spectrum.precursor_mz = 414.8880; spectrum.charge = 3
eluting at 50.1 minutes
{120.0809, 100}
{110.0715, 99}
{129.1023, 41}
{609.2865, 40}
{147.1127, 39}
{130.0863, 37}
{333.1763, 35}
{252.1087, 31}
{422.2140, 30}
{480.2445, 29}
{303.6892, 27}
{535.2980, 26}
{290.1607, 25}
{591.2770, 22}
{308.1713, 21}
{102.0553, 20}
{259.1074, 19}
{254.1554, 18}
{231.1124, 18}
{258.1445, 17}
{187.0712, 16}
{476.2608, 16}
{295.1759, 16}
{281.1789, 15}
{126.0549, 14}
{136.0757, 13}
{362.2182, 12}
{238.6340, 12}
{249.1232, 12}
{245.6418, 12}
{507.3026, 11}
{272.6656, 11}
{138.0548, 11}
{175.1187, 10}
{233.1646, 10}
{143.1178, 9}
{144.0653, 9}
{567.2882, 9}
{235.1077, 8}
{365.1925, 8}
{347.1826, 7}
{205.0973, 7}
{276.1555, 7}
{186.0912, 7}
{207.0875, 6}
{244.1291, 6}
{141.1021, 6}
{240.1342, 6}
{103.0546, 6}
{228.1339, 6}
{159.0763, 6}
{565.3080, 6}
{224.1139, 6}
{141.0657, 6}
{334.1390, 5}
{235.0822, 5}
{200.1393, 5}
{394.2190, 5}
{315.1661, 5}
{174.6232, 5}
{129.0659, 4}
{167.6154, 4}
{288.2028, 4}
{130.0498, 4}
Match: GIHNLVEFGEK
Conf.: firm, 99%
Mods: none
Molecular formula: C56H87N15O17
Error: +1.4 ppm
Matched intensity: 67%
Backbone bonds with an ion: 8 of 10
Residues whose order the peaks leave open: G1-H3
Annotation:
{120.0809, 100} <F immonium>
{110.0715, 99} <H immonium>
{129.1023, 41} <y1-H2O>
{609.2865, 40} <y5>
{147.1127, 39} <y1>
{130.0863, 37} <y1-NH3>
{333.1763, 35} <y3>
{252.1087, 31} <int. HN>
{422.2140, 30} <b4>
{480.2445, 29} <y4>
{303.6892, 27} <unassigned>
{535.2980, 26} <b5>
{290.1607, 25} <b3-H2O>
{591.2770, 22} <y5-H2O>
{308.1713, 21} <b3>
{102.0553, 20} <E immonium>
{259.1074, 19} <unassigned>
{254.1554, 18} <unassigned>
{231.1124, 18} <unassigned>
{258.1445, 17} <y2-H2O>
{187.0712, 16} <int. GE>
{476.2608, 16} <unassigned>
{295.1759, 16} <unassigned>
{281.1789, 15} <unassigned>
{126.0549, 14} <unassigned>
{136.0757, 13} <unassigned>
{362.2182, 12} <unassigned>
{238.6340, 12} <unassigned>
{249.1232, 12} <unassigned>
{245.6418, 12} <unassigned>
{507.3026, 11} <a5>
{272.6656, 11} <unassigned>
{138.0548, 11} <unassigned>
{175.1187, 10} <unassigned>
{233.1646, 10} <unassigned>
{143.1178, 9} <a2>
{144.0653, 9} <unassigned>
{567.2882, 9} <unassigned>
{235.1077, 8} <unassigned>
{365.1925, 8} <int. IHN>
{347.1826, 7} <unassigned>
{205.0973, 7} <int. FG>
{276.1555, 7} <y2>
{186.0912, 7} <unassigned>
{207.0875, 6} <unassigned>
{244.1291, 6} <unassigned>
{141.1021, 6} <unassigned>
{240.1342, 6} <unassigned>
{103.0546, 6} <unassigned>
{228.1339, 6} <int. NL>
{159.0763, 6} <int. GE-CO>
{565.3080, 6} <unassigned>
{224.1139, 6} <int. HN-CO>
{141.0657, 6} <unassigned>
{334.1390, 5} <int. EFG>
{235.0822, 5} <unassigned>
{200.1393, 5} <int. NL-CO>
{394.2190, 5} <a4>
{315.1661, 5} <y3-H2O>
{174.6232, 5} <unassigned>
{129.0659, 4} <unassigned>
{167.6154, 4} <unassigned>
{288.2028, 4} <unassigned>
{130.0498, 4} <unassigned>

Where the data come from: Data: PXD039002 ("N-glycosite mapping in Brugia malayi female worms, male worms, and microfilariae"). The sample was taken from Brugia malayi. Sample details: material: microfilariae; time: microfilariae; treatment: PNGase F deglycosylation in 18O water; extract: total tryptic peptides (no enrichment). The proteins were cleaved with trypsin. Fragmentation was carried out by HCD, with Q Exactive as the instrument.